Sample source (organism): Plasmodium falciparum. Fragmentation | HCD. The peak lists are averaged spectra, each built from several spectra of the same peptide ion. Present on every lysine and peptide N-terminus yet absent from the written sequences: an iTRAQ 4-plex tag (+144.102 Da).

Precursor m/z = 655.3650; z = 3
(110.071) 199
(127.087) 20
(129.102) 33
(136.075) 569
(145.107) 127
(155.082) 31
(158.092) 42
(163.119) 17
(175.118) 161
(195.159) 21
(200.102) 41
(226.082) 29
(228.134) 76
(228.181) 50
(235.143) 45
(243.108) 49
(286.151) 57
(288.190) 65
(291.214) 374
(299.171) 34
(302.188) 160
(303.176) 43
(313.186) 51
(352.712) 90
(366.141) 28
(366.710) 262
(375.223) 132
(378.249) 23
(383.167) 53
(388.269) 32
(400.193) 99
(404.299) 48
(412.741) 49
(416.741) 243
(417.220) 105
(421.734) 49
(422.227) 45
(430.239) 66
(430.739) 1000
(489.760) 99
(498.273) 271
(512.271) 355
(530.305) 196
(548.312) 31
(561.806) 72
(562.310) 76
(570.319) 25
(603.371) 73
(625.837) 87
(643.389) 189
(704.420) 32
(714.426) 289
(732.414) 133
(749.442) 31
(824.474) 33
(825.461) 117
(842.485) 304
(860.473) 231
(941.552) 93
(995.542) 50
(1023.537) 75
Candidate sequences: {"KGEEQYVQALINQR": "confident, 99%"}
Modified residues: only the fixed ones
Calculated monoisotopic mass: 1963.0731 Da
Matched intensity: 71%
Interpreted peaks: 136.075 [imm. Y], 145.107 [tag ion], 158.092 [y1-NH3], 175.118 [y1], 200.102 [int. QA], 228.134 [int. VQ], 243.108 [int. NQ], 286.151 [y2-NH3], 299.171 [int. VQA], 302.188 [b3^2], 303.176 [y2], 313.186 [int. QAL], 366.710 [b4^2], 400.193 [y3-NH3], 417.220 [y3], 422.227 [b5-NH3^2], 430.739 [b5^2], 512.271 [b6^2], 530.305 [y4], 561.806 [b7^2], 562.310 [b7^2 M+1], 603.371 [b3], 625.837 [b8^2], 643.389 [y5], 704.420 [a4], 714.426 [y6], 732.414 [b4], 825.461 [y7-NH3], 842.485 [y7], 860.473 [b5], 941.552 [y8], 995.542 [a6], 1023.537 [b6]